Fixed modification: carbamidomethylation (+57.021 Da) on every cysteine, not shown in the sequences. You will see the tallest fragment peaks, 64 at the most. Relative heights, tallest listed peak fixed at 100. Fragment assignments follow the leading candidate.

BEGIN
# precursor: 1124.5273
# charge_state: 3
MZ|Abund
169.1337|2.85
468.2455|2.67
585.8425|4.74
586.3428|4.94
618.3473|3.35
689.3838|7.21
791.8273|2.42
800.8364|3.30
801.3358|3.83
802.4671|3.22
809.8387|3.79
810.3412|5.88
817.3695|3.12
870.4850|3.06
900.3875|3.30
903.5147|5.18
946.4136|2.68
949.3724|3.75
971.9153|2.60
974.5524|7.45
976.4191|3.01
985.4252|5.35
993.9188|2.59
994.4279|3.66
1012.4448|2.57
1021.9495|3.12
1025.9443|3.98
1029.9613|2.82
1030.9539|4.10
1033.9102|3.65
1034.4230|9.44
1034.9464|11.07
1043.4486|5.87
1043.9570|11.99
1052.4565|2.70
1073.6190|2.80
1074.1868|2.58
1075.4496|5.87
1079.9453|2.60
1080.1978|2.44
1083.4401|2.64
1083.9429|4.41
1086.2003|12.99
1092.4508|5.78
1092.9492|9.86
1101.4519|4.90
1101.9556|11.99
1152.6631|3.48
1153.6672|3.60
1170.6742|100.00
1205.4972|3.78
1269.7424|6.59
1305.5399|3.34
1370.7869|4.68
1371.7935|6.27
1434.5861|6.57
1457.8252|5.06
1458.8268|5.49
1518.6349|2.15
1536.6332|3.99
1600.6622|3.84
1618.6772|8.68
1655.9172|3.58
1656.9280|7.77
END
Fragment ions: 585.8425 (y11++); 586.3428 (y11++ 13C); 618.3473 (y5); 689.3838 (y6); 802.4671 (y7); 809.8387 (b15-H3PO4++); 810.3412 (b15-H3PO4++ 13C); 817.3695 (b8); 903.5147 (y8); 946.4136 (b9); 949.3724 (b17-NH3++); 974.5524 (y9); 1052.4565 (b20-H3PO4++); 1073.6190 (y10); 1075.4496 (b10); 1092.4508 (b20-H2O++); 1092.9492 (b20-NH3++); 1101.4519 (b20++); 1101.9556 (b20++ 13C); 1152.6631 (y11-H2O); 1153.6672 (y11-H2O 13C); 1170.6742 (y11); 1269.7424 (y12); 1305.5399 (b12); 1370.7869 (y13); 1371.7935 (y13 13C); 1434.5861 (b13); 1457.8252 (y14); 1458.8268 (y14 13C); 1618.6772 (b15-H3PO4); 1655.9172 (y16)
Rank 1: KKGSGEDDEEETETT[+79.9663]PTSTVPVATIAQETLK (0.85); else KKGSGEDDEEETET[+79.9663]TPTSTVPVATIAQETLK (0.10)
Precursor mass error: +1.4 ppm
Intensity explained: 64%
Measured neutral mass: 3370.560 Da
Residues whose order the peaks leave open: K1-D8, E11-T12, T14-T15, P16-T17, Q27-K31

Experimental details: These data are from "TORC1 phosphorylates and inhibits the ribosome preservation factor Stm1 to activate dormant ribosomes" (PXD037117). The study covers Saccharomyces cerevisiae and Homo sapiens. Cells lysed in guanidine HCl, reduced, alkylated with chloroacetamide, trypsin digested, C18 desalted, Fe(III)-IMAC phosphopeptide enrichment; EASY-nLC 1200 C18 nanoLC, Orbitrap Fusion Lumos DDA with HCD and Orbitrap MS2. The mass spectrometer used for acquisition was Orbitrap Fusion Lumos.